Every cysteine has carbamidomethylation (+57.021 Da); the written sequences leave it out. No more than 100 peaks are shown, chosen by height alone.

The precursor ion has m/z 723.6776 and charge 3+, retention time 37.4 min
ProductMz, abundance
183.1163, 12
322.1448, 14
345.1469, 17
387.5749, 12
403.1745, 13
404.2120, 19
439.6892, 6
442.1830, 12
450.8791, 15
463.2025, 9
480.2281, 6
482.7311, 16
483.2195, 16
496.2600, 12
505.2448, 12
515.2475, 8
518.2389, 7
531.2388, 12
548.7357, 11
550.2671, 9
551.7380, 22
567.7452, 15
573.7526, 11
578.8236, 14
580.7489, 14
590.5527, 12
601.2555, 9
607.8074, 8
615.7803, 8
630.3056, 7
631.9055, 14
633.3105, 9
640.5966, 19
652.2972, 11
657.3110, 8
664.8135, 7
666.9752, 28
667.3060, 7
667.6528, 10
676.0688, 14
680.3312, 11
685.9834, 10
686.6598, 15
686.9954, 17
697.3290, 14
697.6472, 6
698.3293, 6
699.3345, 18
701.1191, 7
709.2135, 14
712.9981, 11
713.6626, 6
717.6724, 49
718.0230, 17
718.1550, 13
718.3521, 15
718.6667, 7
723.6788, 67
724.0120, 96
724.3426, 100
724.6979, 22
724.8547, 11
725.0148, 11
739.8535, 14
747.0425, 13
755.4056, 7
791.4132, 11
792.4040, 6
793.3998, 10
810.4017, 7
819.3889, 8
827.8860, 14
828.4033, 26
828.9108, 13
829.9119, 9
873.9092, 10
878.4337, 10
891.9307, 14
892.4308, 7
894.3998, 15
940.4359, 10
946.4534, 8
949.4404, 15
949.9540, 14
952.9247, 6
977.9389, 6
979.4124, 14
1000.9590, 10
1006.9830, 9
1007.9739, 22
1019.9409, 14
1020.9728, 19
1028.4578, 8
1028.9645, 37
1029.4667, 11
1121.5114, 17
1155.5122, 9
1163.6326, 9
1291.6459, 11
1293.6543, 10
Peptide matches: {"LGTDQPLDQATISLQMGTNK with a calcium ion in place of two protons (+37.947 Da); the site is not settled": 0.30}
Measured neutral mass: 2168.011 Da
Explained peaks: 496.2600 y9²⁺, 515.2475 b5, 550.2671 y5, 666.9752 y18³⁺, 667.3060 y18³⁺ M+1, 685.9834 y19³⁺, 717.6724 precursor-H2O³⁺, 723.6788 precursor³⁺, 724.0120 precursor³⁺ M+1, 724.3426 precursor³⁺ M+2, 791.4132 y7, 819.3889 y15-NH3²⁺, 827.8860 y15²⁺, 878.4337 y8, 891.9307 y16²⁺, 892.4308 y16²⁺ M+1, 940.4359 y17-H2O²⁺, 949.4404 y17²⁺, 1019.9409 y19-NH3²⁺, 1028.4578 y19²⁺, 1291.6459 y12

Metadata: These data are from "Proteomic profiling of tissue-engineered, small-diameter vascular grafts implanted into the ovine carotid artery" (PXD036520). The biological source of the sample is Ovis aries. Enzymatic digestion was performed using trypsin. The spectra were recorded on timsTOF Pro.